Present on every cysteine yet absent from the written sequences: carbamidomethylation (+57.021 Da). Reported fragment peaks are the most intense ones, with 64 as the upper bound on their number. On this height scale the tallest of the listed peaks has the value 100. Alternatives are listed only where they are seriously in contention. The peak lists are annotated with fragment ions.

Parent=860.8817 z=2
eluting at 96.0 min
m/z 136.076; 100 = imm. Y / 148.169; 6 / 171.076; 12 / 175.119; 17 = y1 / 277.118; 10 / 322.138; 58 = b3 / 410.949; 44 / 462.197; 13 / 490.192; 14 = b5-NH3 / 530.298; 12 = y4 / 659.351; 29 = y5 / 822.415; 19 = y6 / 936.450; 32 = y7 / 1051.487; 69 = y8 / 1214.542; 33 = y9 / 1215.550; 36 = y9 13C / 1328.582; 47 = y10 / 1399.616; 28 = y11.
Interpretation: TGYANYDNYENQIR, probability 99%
Modifications: none
Elemental formula: C74H105N21O27
Calculated monoisotopic mass: 1719.7489 Da
Matched intensity: 85%
Cleavages seen: 9 of 13
Order not shown by the fragments: T1-Y3, N11-I13

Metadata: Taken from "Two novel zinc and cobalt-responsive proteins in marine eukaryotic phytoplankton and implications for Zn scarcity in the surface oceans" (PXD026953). Recorded for this sample: organism: Thalassiosira pseudonana; strain: CCMP1335; material: whole cells; treatment: zinc added (no cobalt); time: log phase; medium: EDTA-buffered trace metal seawater medium. Digestion of the proteins employed trypsin. Run on Q Exactive.